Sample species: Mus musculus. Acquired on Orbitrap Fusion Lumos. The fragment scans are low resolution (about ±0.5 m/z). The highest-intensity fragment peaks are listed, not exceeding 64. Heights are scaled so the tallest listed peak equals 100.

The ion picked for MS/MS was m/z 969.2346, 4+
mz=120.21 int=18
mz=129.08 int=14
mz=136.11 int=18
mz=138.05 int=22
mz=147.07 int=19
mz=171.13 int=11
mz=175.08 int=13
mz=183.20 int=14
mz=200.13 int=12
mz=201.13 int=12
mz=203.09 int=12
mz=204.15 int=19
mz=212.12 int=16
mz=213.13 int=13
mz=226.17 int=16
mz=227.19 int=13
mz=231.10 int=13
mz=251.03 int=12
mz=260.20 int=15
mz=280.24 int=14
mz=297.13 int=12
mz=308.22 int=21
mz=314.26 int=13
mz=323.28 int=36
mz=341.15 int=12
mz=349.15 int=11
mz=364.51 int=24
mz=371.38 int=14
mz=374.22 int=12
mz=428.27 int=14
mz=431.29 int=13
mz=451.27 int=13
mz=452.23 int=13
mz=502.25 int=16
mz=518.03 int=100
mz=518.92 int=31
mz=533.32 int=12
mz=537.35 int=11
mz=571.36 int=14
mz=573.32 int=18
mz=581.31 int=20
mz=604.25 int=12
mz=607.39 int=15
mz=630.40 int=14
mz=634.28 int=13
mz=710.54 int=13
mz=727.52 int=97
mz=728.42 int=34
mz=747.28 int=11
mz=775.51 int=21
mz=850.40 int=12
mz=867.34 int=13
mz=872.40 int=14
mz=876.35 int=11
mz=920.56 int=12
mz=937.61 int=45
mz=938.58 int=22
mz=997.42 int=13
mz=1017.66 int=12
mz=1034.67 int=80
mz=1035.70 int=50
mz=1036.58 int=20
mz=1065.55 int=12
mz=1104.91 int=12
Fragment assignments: none made
Assignment: no reliable match
Observed mass: 3872.909 Da